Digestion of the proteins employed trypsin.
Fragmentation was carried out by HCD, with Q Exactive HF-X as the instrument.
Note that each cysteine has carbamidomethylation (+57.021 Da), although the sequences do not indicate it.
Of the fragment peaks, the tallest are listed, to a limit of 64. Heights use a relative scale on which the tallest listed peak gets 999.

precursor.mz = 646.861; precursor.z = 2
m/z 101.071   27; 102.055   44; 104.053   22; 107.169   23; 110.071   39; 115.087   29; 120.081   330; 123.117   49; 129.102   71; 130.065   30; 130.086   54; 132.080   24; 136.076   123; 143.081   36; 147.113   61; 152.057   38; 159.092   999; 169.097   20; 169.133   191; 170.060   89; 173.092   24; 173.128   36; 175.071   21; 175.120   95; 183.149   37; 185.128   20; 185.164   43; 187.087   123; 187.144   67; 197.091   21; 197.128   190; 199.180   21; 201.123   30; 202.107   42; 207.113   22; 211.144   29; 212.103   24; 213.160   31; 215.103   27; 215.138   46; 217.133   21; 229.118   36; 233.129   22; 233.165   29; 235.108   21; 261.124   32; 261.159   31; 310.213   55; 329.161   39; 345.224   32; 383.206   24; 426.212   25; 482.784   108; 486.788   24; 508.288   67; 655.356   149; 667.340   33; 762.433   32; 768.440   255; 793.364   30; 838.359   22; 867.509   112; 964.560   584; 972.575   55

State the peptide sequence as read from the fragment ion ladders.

The precursor m/z of 646.861 at charge 2+ translates to a neutral mass of 1291.707 Da.

y ions: C-terminus first, starting mass water plus a proton (19.018):
y1 175.120: +156.102 = R
y3 345.224: +170.104 = possibly A + V, or G + L/I
y4 508.288: +163.064 = Y
y5 655.356: +147.068 = F
y6 768.440: +113.084 = L/I
y7 867.509: +99.069 = V
y8 964.560: +97.051 = P
Mass difference, last y ion to MH+: 328.15 = a gap (residues unknown)

In the b series, reading runs from the N-terminus and begins at a proton (1.007):
b2 143.081: +142.074 = perhaps A + A
b3 329.161: +186.080 = W
b4 426.212: +97.051 = P

Result: [142.074 Da]WPVLFY[170.104 Da]R, incomplete where a mass is shown. Leu and Ile weigh the same, so both are written L.

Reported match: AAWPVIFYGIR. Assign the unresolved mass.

142.074: AA, 142.074 by calculation
170.104: GI, 170.106 by calculation
Whole peptide: calculated 1291.708 Da, measured 1291.707.

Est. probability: 99%
Annotation: 159.092 -> immonium W | 964.560 -> y8 | 120.081 -> immonium F | 768.440 -> y6 | 169.133 -> internal PV-CO | 197.128 -> internal PV | 655.356 -> y5 | 136.076 -> immonium Y | 867.509 -> y7 | 482.784 -> y8²⁺ | 175.120 -> y1 | 508.288 -> y4 | 310.213 -> internal PVI | 185.164 -> internal VI-CO | 329.161 -> b3 | 143.081 -> b2 | 345.224 -> y3 | 261.159 -> internal IF | 213.160 -> internal VI | 115.087 -> a2 | 233.165 -> internal IF-CO | 426.212 -> b4 | 383.206 -> internal WPV